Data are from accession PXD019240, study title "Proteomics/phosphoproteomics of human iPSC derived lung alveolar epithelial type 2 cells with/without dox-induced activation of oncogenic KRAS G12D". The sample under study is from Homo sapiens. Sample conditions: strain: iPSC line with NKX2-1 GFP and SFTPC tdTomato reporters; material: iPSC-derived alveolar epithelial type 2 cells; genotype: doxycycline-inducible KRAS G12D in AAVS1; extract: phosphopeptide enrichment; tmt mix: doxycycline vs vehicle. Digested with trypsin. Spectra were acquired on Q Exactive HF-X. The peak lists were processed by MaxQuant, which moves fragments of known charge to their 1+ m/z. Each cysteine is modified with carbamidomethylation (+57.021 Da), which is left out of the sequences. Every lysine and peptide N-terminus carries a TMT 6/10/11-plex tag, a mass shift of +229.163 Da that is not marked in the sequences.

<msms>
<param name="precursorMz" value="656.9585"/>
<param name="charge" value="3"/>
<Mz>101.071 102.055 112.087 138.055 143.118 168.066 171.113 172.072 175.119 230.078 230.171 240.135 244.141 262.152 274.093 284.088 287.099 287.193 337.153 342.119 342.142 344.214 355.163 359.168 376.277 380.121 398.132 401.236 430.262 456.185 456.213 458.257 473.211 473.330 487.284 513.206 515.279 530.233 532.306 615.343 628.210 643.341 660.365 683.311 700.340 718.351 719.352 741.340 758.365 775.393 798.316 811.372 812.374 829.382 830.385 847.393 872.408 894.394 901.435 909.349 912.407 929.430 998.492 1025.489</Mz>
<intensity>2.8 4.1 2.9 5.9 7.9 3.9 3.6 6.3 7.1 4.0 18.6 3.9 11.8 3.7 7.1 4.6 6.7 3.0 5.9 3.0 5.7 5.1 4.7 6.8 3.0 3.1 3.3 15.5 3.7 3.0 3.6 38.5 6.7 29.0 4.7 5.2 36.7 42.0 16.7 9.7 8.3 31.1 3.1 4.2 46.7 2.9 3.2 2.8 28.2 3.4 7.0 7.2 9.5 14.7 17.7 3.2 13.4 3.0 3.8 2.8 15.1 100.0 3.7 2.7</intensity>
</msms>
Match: GGGGGQDNGLEGLGNDS[+79.9663]R
Est. probability: 0.99
Not ruled out: none close
Modified residues: phosphorylation on S17
Formula: C71[13C]4H123N25[15N]O34P
Bonds covered: 13 of 17
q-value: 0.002
Source protein: U1 small nuclear ribonucleoprotein 70 kDa (SNRNP70, P08621)
Protein positions: 394-411
Residues the ladder does not order: L10-E11, G12-L13, G14-D16
Peak identities:
- 101.071: Imm-Q
- 102.055: Imm-E
- 112.087: Imm-R-NH3
- 143.118: int. GL-CO
- 171.113: int. GL
- 172.072: int. NG
- 175.119: y1
- 230.078: int. DN
- 230.171: cleaved tag
- 244.141: y2-H3PO4
- 287.099: int. DNG
- 287.193: b1
- 342.119: y2
- 344.214: b2
- 359.168: y3-H3PO4
- 401.236: b3
- 430.262: a4
- 458.257: b4
- 473.211: y4-H3PO4
- 487.284: a5
- 515.279: b5
- 530.233: y5-H3PO4
- 615.343: a6
- 628.210: y5
- 643.341: b6
- 700.340: y7-H3PO4
- 741.340: b7-NH3
- 758.365: b7
- 798.316: y7
- 829.382: y8-H3PO4
- 872.408: b8
- 901.435: a9
- 909.349: y8-H2O
- 912.407: b9-NH3
- 929.430: b9
- 1025.489: b10-NH3